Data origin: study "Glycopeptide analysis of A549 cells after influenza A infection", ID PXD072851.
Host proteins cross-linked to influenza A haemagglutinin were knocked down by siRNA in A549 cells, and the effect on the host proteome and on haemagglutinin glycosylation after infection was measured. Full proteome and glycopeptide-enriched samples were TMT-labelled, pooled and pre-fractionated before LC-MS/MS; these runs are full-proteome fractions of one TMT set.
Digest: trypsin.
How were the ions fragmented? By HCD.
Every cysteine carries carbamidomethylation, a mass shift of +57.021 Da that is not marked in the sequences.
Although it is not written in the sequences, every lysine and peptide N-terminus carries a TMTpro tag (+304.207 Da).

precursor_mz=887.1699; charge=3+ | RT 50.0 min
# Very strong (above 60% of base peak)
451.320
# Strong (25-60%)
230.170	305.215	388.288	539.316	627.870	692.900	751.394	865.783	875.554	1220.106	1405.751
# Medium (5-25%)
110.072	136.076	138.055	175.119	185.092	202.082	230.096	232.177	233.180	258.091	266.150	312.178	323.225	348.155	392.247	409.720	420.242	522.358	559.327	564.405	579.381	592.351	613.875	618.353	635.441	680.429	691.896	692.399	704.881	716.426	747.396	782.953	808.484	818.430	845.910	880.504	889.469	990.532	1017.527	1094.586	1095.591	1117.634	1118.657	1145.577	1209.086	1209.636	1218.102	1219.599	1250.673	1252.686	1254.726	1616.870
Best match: SFPDKAPVNGTEQTQK
Estimated probability: 99%
Calculated monoisotopic mass: 2658.4799 Da; Share of listed intensity explained: 35%; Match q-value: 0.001; Protein's organism: Homo sapiens; Measured neutral mass: 2658.488 Da; Stretches of unproven order: P3-D4, P7-V8, G10-E12
Peak annotations: 305.215 whole tag | 392.247 b1 | 451.320 y1 | 539.316 b2 | 579.381 y2 | 592.351 b5 2+ | 618.353 b3-H2O | 627.870 b6 2+ | 680.429 y3 | 716.426 internal PDKA | 751.394 b4 | 782.953 b9 2+ | 808.484 y4 | 990.532 b13 2+ | 1095.591 y7 | 1209.636 y8 | 1254.726 b6 | 1405.751 y10